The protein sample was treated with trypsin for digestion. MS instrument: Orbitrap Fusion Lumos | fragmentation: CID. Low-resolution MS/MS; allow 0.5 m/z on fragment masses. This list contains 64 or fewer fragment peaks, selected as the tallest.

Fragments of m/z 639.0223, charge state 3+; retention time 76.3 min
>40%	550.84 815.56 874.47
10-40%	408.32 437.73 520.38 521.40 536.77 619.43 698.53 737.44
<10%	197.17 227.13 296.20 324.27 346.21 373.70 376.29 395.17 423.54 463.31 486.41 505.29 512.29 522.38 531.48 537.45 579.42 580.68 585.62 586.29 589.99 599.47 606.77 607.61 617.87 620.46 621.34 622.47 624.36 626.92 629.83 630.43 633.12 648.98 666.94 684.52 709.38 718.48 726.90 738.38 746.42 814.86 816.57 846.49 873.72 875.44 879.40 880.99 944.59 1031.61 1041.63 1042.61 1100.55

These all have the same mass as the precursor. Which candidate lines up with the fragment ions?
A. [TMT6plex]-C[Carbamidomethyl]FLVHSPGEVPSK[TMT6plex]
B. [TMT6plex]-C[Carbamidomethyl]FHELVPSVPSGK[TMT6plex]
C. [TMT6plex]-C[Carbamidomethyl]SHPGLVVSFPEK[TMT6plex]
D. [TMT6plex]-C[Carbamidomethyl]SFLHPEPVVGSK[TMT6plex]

Answer: D ([TMT6plex]-C[Carbamidomethyl]SFLHPEPVVGSK[TMT6plex]).

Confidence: very strong, 99%
Fragment assignments: y1 376.29, y2 463.31, y3 520.38, y4 619.43, y5 718.48, y6 815.56, y6²⁺ 408.32, y7 944.59, y8 1041.63, b3 624.36, b4 737.44, b5 874.47, b5²⁺ 437.73, b6²⁺ 486.41, b7 1100.55, b7²⁺ 550.84, b8²⁺ 599.47, b9²⁺ 648.98, b10²⁺ 698.53, b11²⁺ 726.90, y8-H2O²⁺ 512.29, a5 846.49, y4 M+1 620.46, b4 M+1 738.38, y6 M+1 816.57, b5 M+1 875.44, y8 M+1 1042.61